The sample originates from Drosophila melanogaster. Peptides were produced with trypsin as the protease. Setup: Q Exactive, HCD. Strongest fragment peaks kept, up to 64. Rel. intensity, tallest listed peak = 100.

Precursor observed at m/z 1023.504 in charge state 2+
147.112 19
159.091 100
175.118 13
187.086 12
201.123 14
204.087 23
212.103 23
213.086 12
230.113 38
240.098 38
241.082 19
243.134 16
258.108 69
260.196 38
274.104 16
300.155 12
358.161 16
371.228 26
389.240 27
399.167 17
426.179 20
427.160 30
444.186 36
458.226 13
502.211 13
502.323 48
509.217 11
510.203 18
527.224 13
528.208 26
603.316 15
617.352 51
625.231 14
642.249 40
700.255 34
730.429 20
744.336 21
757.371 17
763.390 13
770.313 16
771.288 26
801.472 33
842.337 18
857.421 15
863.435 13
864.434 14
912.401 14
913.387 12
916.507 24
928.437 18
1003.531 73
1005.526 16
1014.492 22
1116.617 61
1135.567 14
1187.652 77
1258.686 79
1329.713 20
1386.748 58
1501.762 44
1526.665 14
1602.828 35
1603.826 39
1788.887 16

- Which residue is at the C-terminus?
  K, lysine.

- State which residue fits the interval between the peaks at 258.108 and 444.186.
  Gap of 186.078 observed, consistent with residue mass 186.079 for tryptophan (W).

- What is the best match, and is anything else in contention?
  QEWTDGAAALSDALDLEIK
Confidence: confident, 99%

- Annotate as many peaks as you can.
  159.091 W immonium
1258.686 y12
1187.652 y11
1003.531 y9
258.108 b2
1116.617 y10
1386.748 y14
617.352 y5
502.323 y4
1501.762 y15
642.249 b5-H2O
1603.826 y16+i
260.196 y2
230.113 a2
240.098 b2-H2O
444.186 b3
1602.828 y16
700.255 b6-NH3
801.472 y7
427.160 b3-NH3
389.240 y3
771.288 b7-NH3
371.228 y3-H2O
528.208 b4-NH3
916.507 y8
1014.492 precursor-H2O(2+)
730.429 y6
426.179 b3-H2O
1329.713 y13
147.112 y1
241.082 b2-NH3
842.337 b8-NH3
274.104 int. TDG
358.161 int. DLE
243.134 int. LE
1788.887 y17
770.313 b7-H2O
201.123 int. LS
1526.665 b15-H2O
527.224 b4-H2O
300.155 int. DAL

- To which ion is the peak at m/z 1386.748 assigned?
  m/z 1386.748: y14, the last 14 residues (GAAALSDALDLEIK), charge 1+.

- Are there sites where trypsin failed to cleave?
  No missed cleavages.